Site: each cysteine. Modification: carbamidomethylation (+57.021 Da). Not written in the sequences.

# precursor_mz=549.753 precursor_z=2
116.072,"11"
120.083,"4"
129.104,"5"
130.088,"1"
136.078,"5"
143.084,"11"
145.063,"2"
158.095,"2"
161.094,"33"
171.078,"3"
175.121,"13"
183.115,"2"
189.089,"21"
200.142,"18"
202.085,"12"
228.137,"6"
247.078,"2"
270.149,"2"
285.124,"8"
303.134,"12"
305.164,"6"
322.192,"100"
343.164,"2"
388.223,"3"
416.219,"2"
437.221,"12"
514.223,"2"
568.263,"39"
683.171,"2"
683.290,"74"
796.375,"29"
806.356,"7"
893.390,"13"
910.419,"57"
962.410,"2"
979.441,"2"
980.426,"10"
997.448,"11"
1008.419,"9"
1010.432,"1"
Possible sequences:
#1 TSNLDMDFR, probability 0.99
Mods: none; Theoretical neutral mass: 1097.4812 Da; Intensity explained: 89%; Cleavages seen: 8 of 8; Protein match: Phospholipid transfer protein (PLTP, P55058); Residues: 227-235
Ions assigned: 120.083: F immonium, 158.095: y1-17, 161.094: a2, 171.078: b2-18, 175.121: y1, 189.089: b2, 200.142: internal NL-28, 202.085: internal SN, 228.137: internal NL, 247.078: internal DM, 285.124: b3-18, 303.134: b3, 305.164: y2-17, 322.192: y2, 343.164: internal NLD, 388.223: a4, 416.219: b4, 437.221: y3, 514.223: b5-17, 568.263: y4, 683.290: y5, 796.375: y6, 893.390: y7-17, 910.419: y7, 979.441: y8-18, 980.426: y8-17, 997.448: y8

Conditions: The biological material was derived from Homo sapiens. MS/MS fragmentation: HCD.